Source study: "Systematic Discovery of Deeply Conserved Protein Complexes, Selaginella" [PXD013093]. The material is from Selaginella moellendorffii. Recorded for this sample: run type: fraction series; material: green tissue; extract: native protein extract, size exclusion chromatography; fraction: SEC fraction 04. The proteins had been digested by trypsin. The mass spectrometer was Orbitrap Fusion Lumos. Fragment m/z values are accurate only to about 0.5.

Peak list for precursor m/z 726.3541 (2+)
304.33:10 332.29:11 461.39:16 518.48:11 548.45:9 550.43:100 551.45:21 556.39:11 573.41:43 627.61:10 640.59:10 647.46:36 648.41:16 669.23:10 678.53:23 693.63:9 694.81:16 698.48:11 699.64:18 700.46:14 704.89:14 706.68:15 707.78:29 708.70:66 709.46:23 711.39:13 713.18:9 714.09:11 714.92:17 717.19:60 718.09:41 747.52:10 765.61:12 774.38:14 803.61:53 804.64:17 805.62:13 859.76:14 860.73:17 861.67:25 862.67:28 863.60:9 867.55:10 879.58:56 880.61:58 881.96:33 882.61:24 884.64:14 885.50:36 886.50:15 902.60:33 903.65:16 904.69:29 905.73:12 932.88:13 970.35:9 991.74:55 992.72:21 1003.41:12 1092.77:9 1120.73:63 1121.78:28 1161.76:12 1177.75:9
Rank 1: W(+31.99)IESTGVENIGSK
Conf.: 0.90
Theoretical neutral mass: 1450.6940 Da; Precursor error: -0.2 ppm; Share of listed intensity explained: 31%; Cleavages seen: 7 of 12
Fragment ions:
304.33	a2
332.29	b2
461.39	b3
518.48	y5
548.45	b4
647.46	y6
648.41	y6 isotope
717.19	precursor-H2O^2
803.61	y8
804.64	y8 isotope
904.69	y9
905.73	y9 isotope
991.74	y10
992.72	y10 isotope
1120.73	y11
1121.78	y11 isotope
1161.76	b10